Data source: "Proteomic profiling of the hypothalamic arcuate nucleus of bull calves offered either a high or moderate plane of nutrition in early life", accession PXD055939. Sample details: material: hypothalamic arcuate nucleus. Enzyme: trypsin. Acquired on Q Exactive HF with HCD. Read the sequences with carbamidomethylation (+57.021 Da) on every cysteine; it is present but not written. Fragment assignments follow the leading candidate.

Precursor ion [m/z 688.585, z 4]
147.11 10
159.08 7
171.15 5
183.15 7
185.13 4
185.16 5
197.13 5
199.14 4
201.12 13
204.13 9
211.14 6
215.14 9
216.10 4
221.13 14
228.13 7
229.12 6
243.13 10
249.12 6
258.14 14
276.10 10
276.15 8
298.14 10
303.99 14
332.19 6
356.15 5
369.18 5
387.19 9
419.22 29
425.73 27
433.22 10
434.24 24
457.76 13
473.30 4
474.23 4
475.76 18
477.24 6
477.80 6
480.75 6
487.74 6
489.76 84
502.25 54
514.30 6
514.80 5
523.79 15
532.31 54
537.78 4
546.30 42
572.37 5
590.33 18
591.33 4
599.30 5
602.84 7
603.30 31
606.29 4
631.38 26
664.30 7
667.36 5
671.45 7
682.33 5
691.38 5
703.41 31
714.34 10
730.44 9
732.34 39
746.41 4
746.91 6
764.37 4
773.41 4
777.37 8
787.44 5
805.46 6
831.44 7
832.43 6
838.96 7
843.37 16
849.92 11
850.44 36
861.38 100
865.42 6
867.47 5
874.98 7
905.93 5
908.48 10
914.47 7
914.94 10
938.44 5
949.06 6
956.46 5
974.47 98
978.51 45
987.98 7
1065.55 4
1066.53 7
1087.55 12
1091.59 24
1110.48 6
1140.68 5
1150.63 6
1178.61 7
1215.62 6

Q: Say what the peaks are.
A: 147.11: y1 | 204.13: y2 | 332.19: y3 | 419.22: y4 | 532.31: y5 | 631.38: y6 | 730.44: y7 | 514.30: y10²⁺ | 691.38: y13²⁺ | 849.92: y16²⁺ | 987.98: y18²⁺ | 159.08: b2 | 258.14: b3 | 387.19: b4 | 664.30: b6 | 777.37: b7 | 602.84: y12-NH3²⁺ | 905.93: y17-NH3²⁺ | 369.18: b4-H2O

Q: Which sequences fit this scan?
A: SAVEYNIFEGMECHGSPLVVISQGK (99%)